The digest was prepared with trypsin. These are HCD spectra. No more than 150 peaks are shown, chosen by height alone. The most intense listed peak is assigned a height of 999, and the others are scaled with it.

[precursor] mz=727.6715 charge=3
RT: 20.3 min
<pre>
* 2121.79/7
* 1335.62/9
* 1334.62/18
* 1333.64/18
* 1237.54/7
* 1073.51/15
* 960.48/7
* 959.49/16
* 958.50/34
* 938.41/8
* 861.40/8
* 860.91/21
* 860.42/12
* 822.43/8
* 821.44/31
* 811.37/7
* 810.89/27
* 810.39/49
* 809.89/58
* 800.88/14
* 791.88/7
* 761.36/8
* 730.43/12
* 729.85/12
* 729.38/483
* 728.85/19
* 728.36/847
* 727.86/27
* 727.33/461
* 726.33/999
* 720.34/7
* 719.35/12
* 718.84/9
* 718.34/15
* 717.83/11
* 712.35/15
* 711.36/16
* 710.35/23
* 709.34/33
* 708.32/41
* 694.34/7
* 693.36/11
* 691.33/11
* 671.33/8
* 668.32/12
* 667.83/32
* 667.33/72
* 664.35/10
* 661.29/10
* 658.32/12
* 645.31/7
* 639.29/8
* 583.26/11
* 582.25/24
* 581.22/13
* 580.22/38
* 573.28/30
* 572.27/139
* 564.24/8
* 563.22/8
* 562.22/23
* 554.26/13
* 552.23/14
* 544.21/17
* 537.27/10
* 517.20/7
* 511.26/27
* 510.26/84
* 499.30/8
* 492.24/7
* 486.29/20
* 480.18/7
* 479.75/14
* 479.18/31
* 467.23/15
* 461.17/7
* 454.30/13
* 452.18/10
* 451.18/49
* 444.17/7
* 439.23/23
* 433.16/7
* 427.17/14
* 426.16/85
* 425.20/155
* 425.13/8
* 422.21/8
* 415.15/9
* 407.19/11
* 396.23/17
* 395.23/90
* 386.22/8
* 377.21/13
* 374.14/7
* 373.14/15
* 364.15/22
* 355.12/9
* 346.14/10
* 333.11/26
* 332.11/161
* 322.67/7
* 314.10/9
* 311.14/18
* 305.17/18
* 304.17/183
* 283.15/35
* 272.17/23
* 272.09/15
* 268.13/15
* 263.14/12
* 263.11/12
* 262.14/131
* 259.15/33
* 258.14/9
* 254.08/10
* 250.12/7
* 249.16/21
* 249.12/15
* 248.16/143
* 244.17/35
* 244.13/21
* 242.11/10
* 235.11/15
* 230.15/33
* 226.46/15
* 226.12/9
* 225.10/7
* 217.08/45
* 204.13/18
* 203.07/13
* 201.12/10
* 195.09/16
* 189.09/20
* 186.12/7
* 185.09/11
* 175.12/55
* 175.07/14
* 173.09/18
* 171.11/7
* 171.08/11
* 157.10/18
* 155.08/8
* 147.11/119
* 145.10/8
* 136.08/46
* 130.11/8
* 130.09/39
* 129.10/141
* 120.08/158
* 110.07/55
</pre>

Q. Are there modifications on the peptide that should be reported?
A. None to report.

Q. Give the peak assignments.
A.
m/z 110.07: immonium H
m/z 136.08: immonium Y
m/z 175.07: a2
m/z 175.12: y1
m/z 203.07: b2
m/z 272.09: b3-H2O
m/z 272.17: y2
m/z 373.14: b4-H2O
m/z 374.14: b4-H2O 13C
m/z 386.22: y3
m/z 444.17: b5-H2O
m/z 479.75: y9²⁺
m/z 499.30: y4
m/z 537.27: y10²⁺
m/z 658.32: y12-H2O²⁺
m/z 667.33: y12²⁺
m/z 667.83: y12²⁺ 13C
m/z 709.34: y13-NH3²⁺
m/z 717.83: y13²⁺
m/z 718.34: y13²⁺ 13C
m/z 718.84: y13²⁺ 13C2
m/z 761.36: y14²⁺
m/z 800.88: y15-H2O²⁺
m/z 809.89: y15²⁺
m/z 810.39: y15²⁺ 13C
m/z 810.89: y15²⁺ 13C2
m/z 821.44: y8
m/z 860.42: y16²⁺
m/z 860.91: y16²⁺ 13C
m/z 958.50: y9
m/z 1073.51: y10
m/z 1333.64: y12

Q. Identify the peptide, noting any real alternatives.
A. DSSTATPSTPYDHGAGHINPR
Chance of being right: 99%

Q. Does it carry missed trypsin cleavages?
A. No.